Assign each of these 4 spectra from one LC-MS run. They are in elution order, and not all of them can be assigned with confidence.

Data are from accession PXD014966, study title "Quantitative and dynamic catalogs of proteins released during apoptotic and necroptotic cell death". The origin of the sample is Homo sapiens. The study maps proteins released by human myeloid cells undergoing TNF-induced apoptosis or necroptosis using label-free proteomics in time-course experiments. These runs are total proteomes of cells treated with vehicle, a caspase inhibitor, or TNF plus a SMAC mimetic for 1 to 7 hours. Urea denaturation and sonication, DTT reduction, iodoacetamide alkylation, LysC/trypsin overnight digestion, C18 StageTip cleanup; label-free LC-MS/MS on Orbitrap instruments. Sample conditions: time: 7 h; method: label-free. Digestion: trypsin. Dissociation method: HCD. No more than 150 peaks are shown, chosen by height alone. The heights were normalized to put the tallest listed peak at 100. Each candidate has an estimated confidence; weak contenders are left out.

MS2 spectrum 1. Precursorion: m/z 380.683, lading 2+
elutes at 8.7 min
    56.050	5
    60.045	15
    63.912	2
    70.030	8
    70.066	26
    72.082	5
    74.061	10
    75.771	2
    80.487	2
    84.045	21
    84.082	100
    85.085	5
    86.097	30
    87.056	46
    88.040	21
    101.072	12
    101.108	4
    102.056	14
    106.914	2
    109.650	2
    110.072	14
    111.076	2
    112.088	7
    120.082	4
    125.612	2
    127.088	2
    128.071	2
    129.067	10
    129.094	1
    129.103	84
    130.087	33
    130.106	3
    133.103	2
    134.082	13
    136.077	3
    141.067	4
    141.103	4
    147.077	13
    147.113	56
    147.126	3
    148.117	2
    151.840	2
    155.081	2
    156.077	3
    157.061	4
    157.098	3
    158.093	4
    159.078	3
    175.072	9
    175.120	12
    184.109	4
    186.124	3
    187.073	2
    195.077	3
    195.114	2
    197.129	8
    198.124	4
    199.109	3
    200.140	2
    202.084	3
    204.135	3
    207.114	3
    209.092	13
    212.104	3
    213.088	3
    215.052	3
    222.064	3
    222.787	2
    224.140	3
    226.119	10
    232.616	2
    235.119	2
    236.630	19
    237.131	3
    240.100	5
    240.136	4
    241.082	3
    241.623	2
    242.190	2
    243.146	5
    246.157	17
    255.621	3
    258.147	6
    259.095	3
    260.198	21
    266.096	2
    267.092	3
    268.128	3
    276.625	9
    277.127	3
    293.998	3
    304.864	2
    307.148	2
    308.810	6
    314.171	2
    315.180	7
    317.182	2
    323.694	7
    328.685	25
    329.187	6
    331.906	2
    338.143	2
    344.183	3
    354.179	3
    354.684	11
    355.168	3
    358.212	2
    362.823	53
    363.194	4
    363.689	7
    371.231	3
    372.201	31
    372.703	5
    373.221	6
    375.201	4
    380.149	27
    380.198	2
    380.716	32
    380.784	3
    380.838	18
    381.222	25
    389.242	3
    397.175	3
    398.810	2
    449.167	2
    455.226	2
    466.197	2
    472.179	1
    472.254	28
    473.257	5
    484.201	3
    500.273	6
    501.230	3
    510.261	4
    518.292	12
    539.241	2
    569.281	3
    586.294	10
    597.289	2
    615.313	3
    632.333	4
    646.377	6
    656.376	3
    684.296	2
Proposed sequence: SSNPEAR
Probability correct: 95%
Fragment ions: 60.045 (a1) | 70.066 (imm(P)) | 84.045 (imm(E-H2O)) | 87.056 (imm(N)) | 102.056 (imm(E)) | 112.088 (imm(R-NH3)) | 147.077 (a2) | 157.061 (b2-H2O) | 158.093 (y1-NH3) | 175.072 (b2) | 175.120 (y1) | 236.630 (y4^2+) | 237.131 (y4^2+ M+1) | 246.157 (y2) | 375.201 (y3) | 455.226 (y4-NH3) | 472.254 (y4) | 473.257 (y4 M+1) | 586.294 (y5)

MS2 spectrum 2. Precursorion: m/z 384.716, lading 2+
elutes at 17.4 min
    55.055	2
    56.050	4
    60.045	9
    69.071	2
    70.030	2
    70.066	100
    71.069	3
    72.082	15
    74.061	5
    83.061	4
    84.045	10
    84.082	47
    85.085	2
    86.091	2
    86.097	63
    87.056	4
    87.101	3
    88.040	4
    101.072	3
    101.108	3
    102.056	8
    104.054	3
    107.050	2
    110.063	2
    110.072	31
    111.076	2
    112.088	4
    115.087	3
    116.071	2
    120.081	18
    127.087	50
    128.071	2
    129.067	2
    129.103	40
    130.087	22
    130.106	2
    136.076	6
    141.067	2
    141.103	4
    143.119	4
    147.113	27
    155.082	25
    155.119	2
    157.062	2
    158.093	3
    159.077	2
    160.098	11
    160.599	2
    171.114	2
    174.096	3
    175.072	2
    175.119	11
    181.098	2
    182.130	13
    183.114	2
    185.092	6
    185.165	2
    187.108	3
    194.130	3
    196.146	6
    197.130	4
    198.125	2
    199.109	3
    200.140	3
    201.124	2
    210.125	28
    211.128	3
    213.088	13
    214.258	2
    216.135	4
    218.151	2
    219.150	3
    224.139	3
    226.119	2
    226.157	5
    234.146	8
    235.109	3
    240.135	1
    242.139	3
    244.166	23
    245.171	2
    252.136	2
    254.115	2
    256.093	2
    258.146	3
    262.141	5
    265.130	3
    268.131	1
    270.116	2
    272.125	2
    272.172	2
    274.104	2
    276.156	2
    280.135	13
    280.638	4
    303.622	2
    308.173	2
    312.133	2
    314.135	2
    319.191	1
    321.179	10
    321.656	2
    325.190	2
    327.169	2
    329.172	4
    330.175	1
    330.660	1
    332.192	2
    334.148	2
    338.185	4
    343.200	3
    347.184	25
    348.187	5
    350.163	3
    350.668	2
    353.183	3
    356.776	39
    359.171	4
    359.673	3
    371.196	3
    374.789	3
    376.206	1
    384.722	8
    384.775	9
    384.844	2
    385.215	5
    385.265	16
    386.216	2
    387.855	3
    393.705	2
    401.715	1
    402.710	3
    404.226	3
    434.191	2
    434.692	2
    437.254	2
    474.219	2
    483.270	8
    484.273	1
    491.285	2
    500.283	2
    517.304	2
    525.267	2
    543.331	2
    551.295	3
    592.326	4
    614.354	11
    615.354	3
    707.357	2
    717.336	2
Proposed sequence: GPPSSVPK
Probability correct: 80%
Fragment ions: 60.045 (imm(S)) | 70.066 (imm(P)) | 71.069 (imm(P) M+1) | 72.082 (imm(V)) | 84.082 (imm(K-NH3)) | 85.085 (imm(K-NH3) M+1) | 101.108 (imm(K)) | 127.087 (a2) | 129.103 (y1-H2O) | 130.087 (y1-NH3) | 130.106 (y1-H2O M+1) | 147.113 (y1) | 155.082 (b2) | 224.139 (a3) | 226.157 (y2-H2O) | 244.166 (y2) | 245.171 (y2 M+1) | 252.136 (b3) | 254.115 (int. PSS-H2O) | 272.125 (int. PSS) | 371.196 (int. PSSV) | 376.206 (precursor-NH3^2+) | 517.304 (y5) | 525.267 (b6) | 614.354 (y6) | 615.354 (y6 M+1)

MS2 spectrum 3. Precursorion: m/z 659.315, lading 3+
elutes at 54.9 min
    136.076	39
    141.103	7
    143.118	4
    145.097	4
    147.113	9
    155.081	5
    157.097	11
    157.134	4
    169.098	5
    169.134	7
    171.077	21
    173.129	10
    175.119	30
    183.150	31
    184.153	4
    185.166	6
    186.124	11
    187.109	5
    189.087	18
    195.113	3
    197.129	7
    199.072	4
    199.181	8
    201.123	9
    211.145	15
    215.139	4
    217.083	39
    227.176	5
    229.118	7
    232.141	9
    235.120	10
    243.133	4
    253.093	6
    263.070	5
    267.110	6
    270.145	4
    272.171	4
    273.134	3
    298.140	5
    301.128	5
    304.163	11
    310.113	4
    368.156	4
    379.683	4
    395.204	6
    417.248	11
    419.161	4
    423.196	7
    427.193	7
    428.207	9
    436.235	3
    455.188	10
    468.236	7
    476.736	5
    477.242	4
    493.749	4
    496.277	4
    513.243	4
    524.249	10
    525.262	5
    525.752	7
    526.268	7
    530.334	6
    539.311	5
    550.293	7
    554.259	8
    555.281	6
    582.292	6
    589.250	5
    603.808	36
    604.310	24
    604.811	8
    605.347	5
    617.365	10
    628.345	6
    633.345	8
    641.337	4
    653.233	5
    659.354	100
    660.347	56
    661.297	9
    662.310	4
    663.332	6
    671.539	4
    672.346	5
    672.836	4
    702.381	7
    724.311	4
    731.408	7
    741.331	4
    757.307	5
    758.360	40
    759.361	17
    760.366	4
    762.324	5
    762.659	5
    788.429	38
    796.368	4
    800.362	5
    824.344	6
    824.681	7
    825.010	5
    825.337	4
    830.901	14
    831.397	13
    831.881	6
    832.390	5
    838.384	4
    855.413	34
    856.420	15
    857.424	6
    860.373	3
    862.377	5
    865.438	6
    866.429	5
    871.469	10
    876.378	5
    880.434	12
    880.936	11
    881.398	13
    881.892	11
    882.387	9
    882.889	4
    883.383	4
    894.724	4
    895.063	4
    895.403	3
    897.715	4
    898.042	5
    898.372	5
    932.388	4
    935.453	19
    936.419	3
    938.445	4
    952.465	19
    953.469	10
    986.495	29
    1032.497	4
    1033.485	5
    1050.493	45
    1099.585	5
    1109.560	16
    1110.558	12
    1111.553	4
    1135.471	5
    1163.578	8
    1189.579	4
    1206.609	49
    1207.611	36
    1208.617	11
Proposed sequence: TDVSTEHPPFYYNIHR
Probability correct: 99%
Fragment ions: 136.076 (imm(Y)) | 175.119 (y1) | 189.087 (a2) | 199.072 (b2-H2O) | 217.083 (b2) | 298.140 (b3-H2O) | 368.156 (int. TEH) | 455.188 (int. STEH) | 539.311 (y4) | 554.259 (int. YYNI) | 555.281 (y8^2+) | 603.808 (y9^2+) | 604.310 (y9^2+ M+1) | 604.811 (y9^2+ M+2) | 830.901 (y13^2+) | 831.397 (y13^2+ M+1) | 865.438 (y6) | 880.434 (y14^2+) | 880.936 (y14^2+ M+1) | 1109.560 (y8) | 1110.558 (y8 M+1) | 1111.553 (y8 M+2) | 1189.579 (y9-NH3) | 1206.609 (y9) | 1207.611 (y9 M+1) | 1208.617 (y9 M+2)

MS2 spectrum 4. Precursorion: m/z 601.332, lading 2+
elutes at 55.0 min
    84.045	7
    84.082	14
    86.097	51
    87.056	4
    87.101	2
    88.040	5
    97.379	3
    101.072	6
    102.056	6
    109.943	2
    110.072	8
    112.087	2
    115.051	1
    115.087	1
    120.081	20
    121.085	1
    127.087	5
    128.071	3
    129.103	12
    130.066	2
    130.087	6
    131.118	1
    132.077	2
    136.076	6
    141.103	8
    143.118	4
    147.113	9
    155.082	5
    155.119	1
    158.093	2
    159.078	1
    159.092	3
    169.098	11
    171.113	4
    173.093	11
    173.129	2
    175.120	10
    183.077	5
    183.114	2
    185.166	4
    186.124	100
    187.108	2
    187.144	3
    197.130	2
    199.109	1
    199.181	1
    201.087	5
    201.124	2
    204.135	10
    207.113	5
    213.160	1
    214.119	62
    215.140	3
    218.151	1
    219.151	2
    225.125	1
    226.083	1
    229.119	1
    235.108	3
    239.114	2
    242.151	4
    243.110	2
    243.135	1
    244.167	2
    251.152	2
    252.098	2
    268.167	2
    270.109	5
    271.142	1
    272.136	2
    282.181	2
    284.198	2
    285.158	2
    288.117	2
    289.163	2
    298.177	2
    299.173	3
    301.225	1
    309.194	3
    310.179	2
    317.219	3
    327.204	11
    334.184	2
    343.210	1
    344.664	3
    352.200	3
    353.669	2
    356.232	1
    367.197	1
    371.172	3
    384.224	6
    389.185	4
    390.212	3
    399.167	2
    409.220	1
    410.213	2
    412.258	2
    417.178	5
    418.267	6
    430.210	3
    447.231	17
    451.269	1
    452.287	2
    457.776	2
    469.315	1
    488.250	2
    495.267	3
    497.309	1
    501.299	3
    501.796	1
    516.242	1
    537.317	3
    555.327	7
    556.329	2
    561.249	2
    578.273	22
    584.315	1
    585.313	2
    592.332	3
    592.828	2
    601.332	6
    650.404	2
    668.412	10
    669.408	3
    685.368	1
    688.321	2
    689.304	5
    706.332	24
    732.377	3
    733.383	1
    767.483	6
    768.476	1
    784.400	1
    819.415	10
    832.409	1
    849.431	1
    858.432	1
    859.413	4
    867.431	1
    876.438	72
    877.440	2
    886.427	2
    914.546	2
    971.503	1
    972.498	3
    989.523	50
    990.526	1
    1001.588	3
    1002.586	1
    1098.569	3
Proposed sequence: EASFVLHTIGK
Probability correct: 99%
Fragment ions: 84.045 (imm(E-H2O)) | 84.082 (imm(K-NH3)) | 86.097 (imm(L/I)) | 87.101 (imm(L/I) M+1) | 102.056 (a1) | 110.072 (imm(H)) | 120.081 (imm(F)) | 121.085 (imm(F) M+1) | 129.103 (y1-H2O) | 130.087 (y1-NH3) | 147.113 (y1) | 173.093 (a2) | 183.077 (b2-H2O) | 186.124 (y2-H2O) | 187.108 (y2-NH3) | 201.087 (b2) | 204.135 (y2) | 270.109 (b3-H2O) | 288.117 (b3) | 317.219 (y3) | 352.200 (int. LHT) | 409.220 (int. HTIG) | 417.178 (b4-H2O) | 418.267 (y4) | 451.269 (int. VLHT) | 457.776 (y8^2+) | 501.299 (y9^2+) | 516.242 (b5-H2O) | 537.317 (y5-H2O) | 555.327 (y5) | 556.329 (y5 M+1) | 592.332 (precursor-H2O^2+) | 601.332 (precursor^2+) | 650.404 (y6-H2O) | 668.412 (y6) | 767.483 (y7) | 784.400 (b7) | 867.431 (b8-H2O) | 914.546 (y8) | 1001.588 (y9) | 1002.586 (y9 M+1)
Likely also present: NVIGLQMGTNR, 2+, precursor 601.82. Ions: 175.120 (y1) | 214.119 (b2) | 289.163 (y2) | 327.204 (b3) | 384.224 (b4) | 390.212 (y3) | 447.231 (y4) | 497.309 (b5) | 578.273 (y5) | 706.332 (y6) | 819.415 (y7) | 876.438 (y8) | 989.523 (y9)